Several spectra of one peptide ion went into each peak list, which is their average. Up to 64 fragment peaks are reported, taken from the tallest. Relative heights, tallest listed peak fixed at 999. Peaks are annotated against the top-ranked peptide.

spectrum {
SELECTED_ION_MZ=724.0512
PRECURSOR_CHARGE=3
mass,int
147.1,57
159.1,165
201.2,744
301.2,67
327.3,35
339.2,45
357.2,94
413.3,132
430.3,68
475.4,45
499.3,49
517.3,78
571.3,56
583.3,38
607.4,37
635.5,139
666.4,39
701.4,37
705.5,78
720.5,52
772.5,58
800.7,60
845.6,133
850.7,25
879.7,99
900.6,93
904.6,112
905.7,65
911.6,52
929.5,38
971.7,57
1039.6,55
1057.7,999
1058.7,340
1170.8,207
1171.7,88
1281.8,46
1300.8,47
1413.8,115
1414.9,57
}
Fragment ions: {"y_1": 147.1, "y_4": 475.4, "y_8": 845.6, "y_10": 1057.7, "y_11": 1170.8, "y_13": 1413.8, "y_14(2+)": 800.7, "y_16(2+)": 879.7, "y_18(2+)": 971.7, "b_4": 413.3, "b_6": 571.3, "y_10-18": 1039.6, "y_12-18": 1281.8, "a_2": 201.2, "imm. W": 159.1, "y_10 13C": 1058.7, "y_11 13C": 1171.7, "y_13 13C": 1414.9}
Top candidate: DLLAASWNELPDSLVAEAKK (90%)
Formula: C97H156N24O32; Share of listed intensity explained: 72%; Backbone bonds with an ion: 9 of 19; Order not shown by the fragments: D1-L2, L3-A4, A5-S6, N8-E9, P11-D12, S13-A16, E17-K19

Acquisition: The sample derives from Zea mays. The peptide ions were fragmented by HCD. Fragment masses are of low resolution, good to about 0.5 m/z.